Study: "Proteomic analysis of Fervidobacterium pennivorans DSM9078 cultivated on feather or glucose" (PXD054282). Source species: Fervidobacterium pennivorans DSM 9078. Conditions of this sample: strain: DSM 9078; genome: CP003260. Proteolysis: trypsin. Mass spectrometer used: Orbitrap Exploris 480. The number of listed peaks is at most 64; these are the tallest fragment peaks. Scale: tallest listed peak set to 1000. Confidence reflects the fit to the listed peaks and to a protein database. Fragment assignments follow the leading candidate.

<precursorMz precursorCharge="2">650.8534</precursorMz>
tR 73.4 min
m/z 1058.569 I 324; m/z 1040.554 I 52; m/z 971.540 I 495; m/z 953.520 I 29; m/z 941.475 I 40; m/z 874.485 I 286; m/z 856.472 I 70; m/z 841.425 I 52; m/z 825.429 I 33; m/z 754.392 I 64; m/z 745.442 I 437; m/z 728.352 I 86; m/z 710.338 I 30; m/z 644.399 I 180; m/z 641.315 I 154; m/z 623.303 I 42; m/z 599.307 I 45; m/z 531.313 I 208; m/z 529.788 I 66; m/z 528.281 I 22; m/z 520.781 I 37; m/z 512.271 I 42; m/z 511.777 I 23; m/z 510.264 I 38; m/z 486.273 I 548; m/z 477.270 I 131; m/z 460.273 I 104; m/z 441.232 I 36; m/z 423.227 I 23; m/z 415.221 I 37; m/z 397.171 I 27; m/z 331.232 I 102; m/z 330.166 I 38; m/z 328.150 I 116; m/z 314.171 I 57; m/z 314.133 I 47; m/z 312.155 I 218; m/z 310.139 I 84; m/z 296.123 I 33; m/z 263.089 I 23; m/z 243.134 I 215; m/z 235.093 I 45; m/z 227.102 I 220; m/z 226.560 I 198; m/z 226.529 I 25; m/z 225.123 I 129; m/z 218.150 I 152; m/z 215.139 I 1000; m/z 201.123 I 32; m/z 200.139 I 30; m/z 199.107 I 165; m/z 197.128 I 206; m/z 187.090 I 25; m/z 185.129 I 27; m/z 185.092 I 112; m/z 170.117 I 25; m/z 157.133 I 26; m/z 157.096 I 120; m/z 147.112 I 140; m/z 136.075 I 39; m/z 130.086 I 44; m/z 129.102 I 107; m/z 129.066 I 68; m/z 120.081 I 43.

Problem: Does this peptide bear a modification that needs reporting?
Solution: No.

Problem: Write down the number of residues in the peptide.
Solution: Residues: 12.

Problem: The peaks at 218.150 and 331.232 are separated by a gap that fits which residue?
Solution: Between the peaks lies a gap of 113.082, matching leucine or isoleucine (L/I), for which the residue mass is 113.084.

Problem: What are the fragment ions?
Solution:
147.112 y1
218.150 y2
331.232 y3
460.273 y4
531.313 y5
644.399 y6
745.442 y7
874.485 y8
971.540 y9
486.273 y9^2+
1058.569 y10
529.788 y10^2+
243.134 b2
330.166 b3
841.425 b8
129.102 y1-H2O
130.086 y1-NH3
200.139 y2-H2O
201.123 y2-NH3
856.472 y8-H2O
953.520 y9-H2O
477.270 y9-H2O^2+
1040.554 y10-H2O
520.781 y10-H2O^2+
225.123 b2-H2O
312.155 b3-H2O
215.139 a2
157.096 SP-CO internal
157.133 LA-CO internal
185.092 SP internal
185.129 LA internal
199.107 PE-CO internal
227.102 PE internal
296.123 SPE-H2O internal
310.139 PET-H2O internal
314.133 SPE internal
314.171 LAE internal
328.150 PET internal
415.221 ETLA internal
441.232 PETL internal
512.271 PETLA internal
641.315 PETLAE internal

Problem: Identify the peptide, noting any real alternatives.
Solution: {"EISPETLAEIAK": "99%"}

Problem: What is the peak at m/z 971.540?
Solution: That peak, m/z 971.540, is y9: the last 9 residues (PETLAEIAK), charge 1+.

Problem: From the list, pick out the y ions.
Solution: y1, y2, y3, y4, y5, y6, y7, y8, y9 and y10.